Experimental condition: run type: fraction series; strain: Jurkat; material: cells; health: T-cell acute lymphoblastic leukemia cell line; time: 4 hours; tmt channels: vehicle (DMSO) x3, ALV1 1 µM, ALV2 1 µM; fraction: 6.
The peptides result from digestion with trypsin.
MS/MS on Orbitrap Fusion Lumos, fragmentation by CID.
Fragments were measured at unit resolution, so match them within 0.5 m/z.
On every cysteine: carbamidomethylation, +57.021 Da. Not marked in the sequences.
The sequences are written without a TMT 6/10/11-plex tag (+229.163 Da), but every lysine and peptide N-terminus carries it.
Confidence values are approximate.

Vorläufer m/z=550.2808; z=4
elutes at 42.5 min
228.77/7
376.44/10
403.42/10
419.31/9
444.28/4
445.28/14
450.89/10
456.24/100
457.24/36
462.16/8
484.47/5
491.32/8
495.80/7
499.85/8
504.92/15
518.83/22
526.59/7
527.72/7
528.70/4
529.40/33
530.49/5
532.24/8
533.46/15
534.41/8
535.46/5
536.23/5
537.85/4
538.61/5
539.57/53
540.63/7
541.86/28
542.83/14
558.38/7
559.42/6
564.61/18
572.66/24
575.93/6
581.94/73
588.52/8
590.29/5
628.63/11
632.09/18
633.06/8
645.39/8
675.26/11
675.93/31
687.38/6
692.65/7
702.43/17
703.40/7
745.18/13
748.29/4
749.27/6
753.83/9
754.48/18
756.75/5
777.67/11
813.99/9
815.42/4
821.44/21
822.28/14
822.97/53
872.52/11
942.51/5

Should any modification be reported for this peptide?
None to report.

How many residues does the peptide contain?
Residues: 19.

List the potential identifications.
NTLSGFSSAHMGSHVPSPR
How sure: confident, 98%

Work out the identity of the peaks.
y4 456.24, y4^2 228.77, y9^2 484.47, y11^2 588.52, y12^2 632.09, y13^3 450.89, y14^3 499.85, y15^2 777.67, y15^3 518.83, b2 445.28, b3 558.38, b4 645.39, b5 702.43, b13^2 753.83, b15^3 581.94, y13^2 or y6-NH3 675.26, y4 isotope 457.24, b5 isotope 703.40

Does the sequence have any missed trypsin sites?
No, none.

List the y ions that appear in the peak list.
y4, y9, y11, y12, y13, y14 and y15.

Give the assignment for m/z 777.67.
The ion observed at m/z 777.67 is y15^2. It represents the last 15 residues (GFSSAHMGSHVPSPR), charge 2+.